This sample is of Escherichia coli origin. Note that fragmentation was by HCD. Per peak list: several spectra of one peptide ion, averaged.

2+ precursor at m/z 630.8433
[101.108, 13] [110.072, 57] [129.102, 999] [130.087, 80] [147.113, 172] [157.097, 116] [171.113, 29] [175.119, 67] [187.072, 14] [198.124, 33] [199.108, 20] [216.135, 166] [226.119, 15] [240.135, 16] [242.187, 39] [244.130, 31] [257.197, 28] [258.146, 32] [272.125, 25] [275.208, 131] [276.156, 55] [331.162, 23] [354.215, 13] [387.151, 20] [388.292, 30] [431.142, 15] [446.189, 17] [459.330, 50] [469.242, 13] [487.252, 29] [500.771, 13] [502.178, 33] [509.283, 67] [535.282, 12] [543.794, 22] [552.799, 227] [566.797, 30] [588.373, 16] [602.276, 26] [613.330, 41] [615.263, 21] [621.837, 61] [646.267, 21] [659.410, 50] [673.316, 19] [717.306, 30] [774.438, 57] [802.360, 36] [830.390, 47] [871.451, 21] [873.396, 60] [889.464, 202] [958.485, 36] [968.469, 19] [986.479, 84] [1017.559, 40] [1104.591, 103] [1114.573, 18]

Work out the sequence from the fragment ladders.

Converting the precursor at m/z 630.8433 (2+) to neutral mass gives 1259.672 Da.

y ions read from the C-terminal end; the starting point is water plus a proton (19.018):
y1 147.113: +128.095 = K
y2 275.208: +128.095 = K
y3 388.292: +113.084 = L/I
y4 459.330: +71.038 = A
y5 588.373: +129.043 = E
y6 659.410: +71.037 = A
y7 774.438: +115.028 = D
y8 889.464: +115.026 = D
y9 1017.559: +128.095 = K
y10 1104.591: +87.032 = S
Intact peptide (MH+) less the final y ion: 156.09 = tentatively R, or G + V, order unknown

The b ions, taken from the N-terminus, build up from a proton (1.007):
b? 157.097: +156.090 = tentatively R, or G + V, order unknown
b? 244.130: +87.033 = S
b? 487.252: +243.122 = tentatively D + K, or R + S, order unknown
b? 602.276: +115.024 = D
b? 673.316: +71.040 = A
b? 802.360: +129.044 = E
b? 873.396: +71.036 = A
b? 986.479: +113.083 = L/I
b? 1114.573: +128.094 = K
Delta mass, final b ion to full peptide (MH+ minus water): 128.10 = K

That gives <156.090>SKDDAEALKK; these steps do not settle the rest. I and L are not distinguished.

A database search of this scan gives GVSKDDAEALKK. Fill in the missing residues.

GV weighs 156.090, for the gap of 156.090.
Total: 1259.672 Da calculated, 1259.672 Da from the precursor.

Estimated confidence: firm
Fragment assignments: 101.108 -> imm. K, 129.102 -> a2, 130.087 -> y1-NH3, 147.113 -> y1, 157.097 -> b2, 187.072 -> internal DA, 216.135 -> a3, 226.119 -> b3-H2O, 242.187 -> internal LK, 244.130 -> b3, 257.197 -> y2-H2O, 272.125 -> internal AEA, 275.208 -> y2, 331.162 -> internal SKD, 354.215 -> b4-H2O, 387.151 -> internal DAEA, 388.292 -> y3, 431.142 -> internal DDAE, 446.189 -> internal SKDD, 459.330 -> y4, 469.242 -> b5-H2O, 487.252 -> b5, 500.771 -> y9-NH3++, 509.283 -> y9++, 543.794 -> y10-H2O++, 552.799 -> y10++, 588.373 -> y5, 602.276 -> b6, 621.837 -> precursor-H2O++, 659.410 -> y6, 673.316 -> b7, 774.438 -> y7, 802.360 -> b8, 871.451 -> y8-H2O, 873.396 -> b9, 889.464 -> y8, 958.485 -> a10, 968.469 -> b10-H2O, 986.479 -> b10, 1017.559 -> y9, 1104.591 -> y10, 1114.573 -> b11